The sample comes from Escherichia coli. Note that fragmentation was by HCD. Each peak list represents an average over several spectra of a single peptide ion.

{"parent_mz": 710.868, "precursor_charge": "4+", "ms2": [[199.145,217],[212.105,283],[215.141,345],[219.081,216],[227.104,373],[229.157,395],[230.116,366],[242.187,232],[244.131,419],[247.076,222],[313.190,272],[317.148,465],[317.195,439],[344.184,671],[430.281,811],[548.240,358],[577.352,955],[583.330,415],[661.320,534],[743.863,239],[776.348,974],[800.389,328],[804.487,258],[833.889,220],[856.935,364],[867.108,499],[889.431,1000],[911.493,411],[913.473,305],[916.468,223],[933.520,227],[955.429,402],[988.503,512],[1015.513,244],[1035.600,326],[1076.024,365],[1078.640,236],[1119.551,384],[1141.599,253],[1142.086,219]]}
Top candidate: LKDMALEDVLIITGELDENLFLAAR, carrying a potassium ion in place of a proton (+37.956 Da) at an undetermined site
Match confidence: 99%
Protein: Large ribosomal subunit protein uL4 (rplD, P60723); Location: 138-162; Protein's organism: Escherichia coli
Labelled peaks: 242.187 b2; 317.195 y3; 430.281 y4; 577.352 y5; 743.863 y13^2; 800.389 y14^2; 804.487 y7; 856.935 y15^2; 913.473 y16^2; 916.468 b8; 1015.513 b9; 1076.024 b19^2; 1141.599 y20^2; 1142.086 y20^2 13C